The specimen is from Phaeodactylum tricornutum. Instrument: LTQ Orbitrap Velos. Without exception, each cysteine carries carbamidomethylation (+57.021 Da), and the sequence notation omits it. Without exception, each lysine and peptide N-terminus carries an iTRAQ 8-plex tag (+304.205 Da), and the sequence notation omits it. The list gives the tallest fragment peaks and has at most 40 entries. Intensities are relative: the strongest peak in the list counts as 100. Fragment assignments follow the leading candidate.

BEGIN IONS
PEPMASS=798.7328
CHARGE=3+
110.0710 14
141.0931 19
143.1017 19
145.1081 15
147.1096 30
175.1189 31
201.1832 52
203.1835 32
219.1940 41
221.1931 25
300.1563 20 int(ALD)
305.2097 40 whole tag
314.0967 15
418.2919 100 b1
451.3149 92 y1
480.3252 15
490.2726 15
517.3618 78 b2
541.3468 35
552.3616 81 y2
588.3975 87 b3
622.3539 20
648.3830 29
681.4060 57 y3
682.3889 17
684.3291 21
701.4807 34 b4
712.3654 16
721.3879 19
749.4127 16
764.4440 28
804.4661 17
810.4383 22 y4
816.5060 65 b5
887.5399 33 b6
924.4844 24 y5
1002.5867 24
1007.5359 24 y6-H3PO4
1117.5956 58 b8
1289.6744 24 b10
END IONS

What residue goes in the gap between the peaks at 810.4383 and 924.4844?
With a residue mass of 114.0429, asparagine (N) matches the gap of 114.0461.

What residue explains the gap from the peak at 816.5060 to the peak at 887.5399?
Here the gap is 71.0339, a match for alanine (A) with its residue mass of 71.0371.

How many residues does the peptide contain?
Residues: 16.

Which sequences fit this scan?
  LVALDADDTAT[Phospho]NEETK (95%)
  LVALDADDT[Phospho]ATNEETK (5%)

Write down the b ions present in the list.
b1, b2, b3, b4, b5, b6, b8 and b10.

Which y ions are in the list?
y1, y2, y3, y4 and y5.